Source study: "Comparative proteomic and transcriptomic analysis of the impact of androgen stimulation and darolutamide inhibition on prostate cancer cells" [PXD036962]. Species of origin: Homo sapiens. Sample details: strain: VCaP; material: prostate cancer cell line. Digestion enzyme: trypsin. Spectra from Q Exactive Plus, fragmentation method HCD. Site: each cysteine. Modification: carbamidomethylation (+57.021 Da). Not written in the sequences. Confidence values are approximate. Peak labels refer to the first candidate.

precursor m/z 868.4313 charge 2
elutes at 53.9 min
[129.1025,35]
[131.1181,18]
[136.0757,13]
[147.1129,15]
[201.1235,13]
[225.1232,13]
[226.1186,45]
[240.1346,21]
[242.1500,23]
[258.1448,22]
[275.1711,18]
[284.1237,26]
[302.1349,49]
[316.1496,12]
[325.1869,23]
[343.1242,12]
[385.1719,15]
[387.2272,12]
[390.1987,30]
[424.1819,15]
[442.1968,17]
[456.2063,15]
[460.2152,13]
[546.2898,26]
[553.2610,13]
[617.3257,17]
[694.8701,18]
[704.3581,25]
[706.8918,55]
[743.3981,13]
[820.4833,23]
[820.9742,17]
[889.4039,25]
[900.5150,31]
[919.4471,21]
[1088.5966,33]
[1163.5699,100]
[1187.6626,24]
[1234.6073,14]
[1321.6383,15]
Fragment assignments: 1163.57 y11, 302.13 b3, 129.10 y1-H2O, 390.20 y3, 284.12 b3-H2O, 546.29 y5, 704.36 y7, 258.14 y2-NH3, 919.45 y9, 275.17 y2, 617.33 y6, 147.11 y1, 1321.64 y13, 1234.61 y12, 316.15 int. SDL
Sequence: VSDLSAPFSQSAGVDQK
Estimated probability: 99%
Runners-up: -
Modifications: none
Theoretical neutral mass: 1734.8424 Da
Matched intensity: 45%
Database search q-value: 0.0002
Source protein: Bridge-like lipid transfer protein family member 2 (BLTP2, Q14667)
Protein positions: 102-118
Protein's organism: Homo sapiens